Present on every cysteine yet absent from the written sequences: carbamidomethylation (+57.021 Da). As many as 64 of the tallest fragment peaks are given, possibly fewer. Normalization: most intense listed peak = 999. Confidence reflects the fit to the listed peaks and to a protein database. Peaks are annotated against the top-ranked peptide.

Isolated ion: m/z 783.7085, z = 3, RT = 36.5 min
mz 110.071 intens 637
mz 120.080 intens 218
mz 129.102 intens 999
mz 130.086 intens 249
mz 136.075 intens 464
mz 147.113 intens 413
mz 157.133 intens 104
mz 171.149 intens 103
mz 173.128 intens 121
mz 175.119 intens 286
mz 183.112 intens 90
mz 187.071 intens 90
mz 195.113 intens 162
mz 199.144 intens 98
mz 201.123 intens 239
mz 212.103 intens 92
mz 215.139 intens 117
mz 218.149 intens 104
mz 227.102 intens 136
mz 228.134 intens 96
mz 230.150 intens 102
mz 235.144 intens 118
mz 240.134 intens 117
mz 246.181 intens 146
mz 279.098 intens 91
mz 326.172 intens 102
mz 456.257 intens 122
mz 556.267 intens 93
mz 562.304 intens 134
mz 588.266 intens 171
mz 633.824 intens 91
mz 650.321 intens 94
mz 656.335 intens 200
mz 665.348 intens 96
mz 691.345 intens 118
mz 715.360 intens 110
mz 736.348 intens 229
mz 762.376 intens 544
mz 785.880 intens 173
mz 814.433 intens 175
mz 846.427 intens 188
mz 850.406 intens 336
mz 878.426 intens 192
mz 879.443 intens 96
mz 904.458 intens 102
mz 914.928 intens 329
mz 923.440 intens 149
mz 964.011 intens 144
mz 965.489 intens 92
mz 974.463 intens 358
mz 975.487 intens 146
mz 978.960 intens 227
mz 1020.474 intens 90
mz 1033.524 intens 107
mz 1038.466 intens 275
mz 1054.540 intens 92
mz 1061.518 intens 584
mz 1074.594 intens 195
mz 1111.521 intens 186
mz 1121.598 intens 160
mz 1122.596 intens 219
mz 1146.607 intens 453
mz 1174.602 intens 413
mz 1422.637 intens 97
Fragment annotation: Imm-H = 110.07 | Imm-F = 120.08 | y1-H2O = 129.10 | y1-NH3 = 130.09 | y1 = 147.11 | a2 = 157.13 | NI internal = 228.13 | y2 = 246.18 | b4 = 456.26 | y9-CH4SO++ = 556.27 | y9++ = 588.27 | y5 = 650.32 | b11++ = 656.34 | y6-CH4SO = 715.36 | b12++ = 736.35 | p-CH4SO+++ = 762.38 | b13++ = 785.88 | y7-CH4SO = 814.43 | b7 = 846.43 | b14++ = 850.41 | y7 = 878.43 | b15++ = 914.93 | y8-CH4SO = 974.46 | b16++ = 978.96 | a9 = 1033.52 | y8 = 1038.47 | b9 = 1061.52 | y9-CH4SO = 1111.52 | a10 = 1146.61 | b10 = 1174.60
Peptide matches: {"ALRDWGFTNIHCVEEQM[Oxidation]VK": 0.99}
PTMs: oxidation on M17; Chemical formula: C102H157N29O31S2; Theoretical neutral mass: 2348.1042 Da; Precursor mass error: -0.2 ppm; Measured neutral mass: 2348.104 Da; Order not fixed by the main ion series: A1-D4, W5-F7, T8-N9

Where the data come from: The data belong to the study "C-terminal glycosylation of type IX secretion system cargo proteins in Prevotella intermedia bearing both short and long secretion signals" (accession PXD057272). Origin (species): Prevotella intermedia ATCC 25611 = DSM 20706. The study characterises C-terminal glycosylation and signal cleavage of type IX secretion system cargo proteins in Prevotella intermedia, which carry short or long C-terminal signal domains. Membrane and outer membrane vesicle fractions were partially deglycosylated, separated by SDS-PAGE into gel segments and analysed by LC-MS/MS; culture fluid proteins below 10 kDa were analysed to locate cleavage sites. enzyme=trypsin. The instrument used was Orbitrap Fusion Lumos.